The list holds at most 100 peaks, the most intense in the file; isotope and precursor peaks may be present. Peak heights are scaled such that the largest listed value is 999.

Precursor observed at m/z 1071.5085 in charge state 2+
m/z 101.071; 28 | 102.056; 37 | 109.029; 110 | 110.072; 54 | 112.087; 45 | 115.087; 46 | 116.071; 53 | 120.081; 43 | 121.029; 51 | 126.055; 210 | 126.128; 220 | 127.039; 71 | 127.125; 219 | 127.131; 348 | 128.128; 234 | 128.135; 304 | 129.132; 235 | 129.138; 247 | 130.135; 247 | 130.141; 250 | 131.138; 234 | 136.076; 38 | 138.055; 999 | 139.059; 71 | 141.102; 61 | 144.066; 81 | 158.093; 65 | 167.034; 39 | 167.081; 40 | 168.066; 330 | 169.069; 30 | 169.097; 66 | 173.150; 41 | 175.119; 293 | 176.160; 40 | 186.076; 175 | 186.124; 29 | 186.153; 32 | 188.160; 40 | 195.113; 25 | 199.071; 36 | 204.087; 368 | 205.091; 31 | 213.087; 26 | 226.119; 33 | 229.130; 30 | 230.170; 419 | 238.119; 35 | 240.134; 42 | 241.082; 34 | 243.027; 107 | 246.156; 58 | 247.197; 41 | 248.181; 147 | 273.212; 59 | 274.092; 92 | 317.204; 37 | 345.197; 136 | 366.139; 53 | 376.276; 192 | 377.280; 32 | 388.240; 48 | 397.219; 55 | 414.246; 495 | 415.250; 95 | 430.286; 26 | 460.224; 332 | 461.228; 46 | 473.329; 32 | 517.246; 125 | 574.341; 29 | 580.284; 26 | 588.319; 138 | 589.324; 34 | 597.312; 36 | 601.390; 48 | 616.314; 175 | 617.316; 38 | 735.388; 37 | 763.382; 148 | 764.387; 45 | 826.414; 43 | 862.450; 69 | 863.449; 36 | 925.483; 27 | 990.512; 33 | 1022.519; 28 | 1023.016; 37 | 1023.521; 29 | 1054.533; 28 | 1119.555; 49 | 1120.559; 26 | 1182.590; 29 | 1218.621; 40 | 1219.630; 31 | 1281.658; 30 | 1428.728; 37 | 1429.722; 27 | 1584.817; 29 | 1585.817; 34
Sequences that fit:
  [+229.1629]-DDGVFVQEVTQNS[+79.9663]PAAR - 98%
Formula: C85[13C]4H142N24[15N]O34P
Error: +1.5 ppm
Backbone bonds with an ion: 12 of 16
Measured neutral mass: 2141.002 Da
Stretches of unproven order: T10-S13, P14-A15
Annotation:
101.07 imm(Q)
102.06 imm(E)
112.09 imm(R-NH3)
120.08 imm(F)
126.13 tag reporter
127.13 tag reporter
127.13 tag reporter
128.13 tag reporter
128.14 tag reporter
129.13 tag reporter
129.14 tag reporter
130.14 tag reporter
130.14 tag reporter
131.14 tag reporter
158.09 y1-NH3
175.12 y1
229.13 y2-NH3
230.17 tag ion
240.13 internal PAA
246.16 y2
345.20 b1
397.22 y4-NH3
414.25 y4
415.25 y4 M+1
460.22 b2
461.23 b2 M+1
517.25 b3
588.32 a4
589.32 a4 M+1
597.31 y6-H3PO4
616.31 b4
617.32 b4 M+1
735.39 a5
763.38 b5
764.39 b5 M+1
826.41 y8-H3PO4
862.45 b6
863.45 b6 M+1
925.48 y9-H3PO4
990.51 b7
1022.52 precursor-H3PO4++
1023.02 precursor-H3PO4++ M+1
1023.52 precursor-H3PO4++ M+2
1054.53 y10-H3PO4
1119.56 b8
1120.56 b8 M+1
1182.59 y11-H3PO4
1218.62 b9
1219.63 b9 M+1
1281.66 y12-H3PO4
1428.73 y13-H3PO4
1429.72 y13-H3PO4 M+1
1584.82 y15-H3PO4
1585.82 y15-H3PO4 M+1

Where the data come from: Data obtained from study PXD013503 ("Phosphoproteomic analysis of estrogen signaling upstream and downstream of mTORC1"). Source organism: Homo sapiens. What were the spectra measured on? Q Exactive.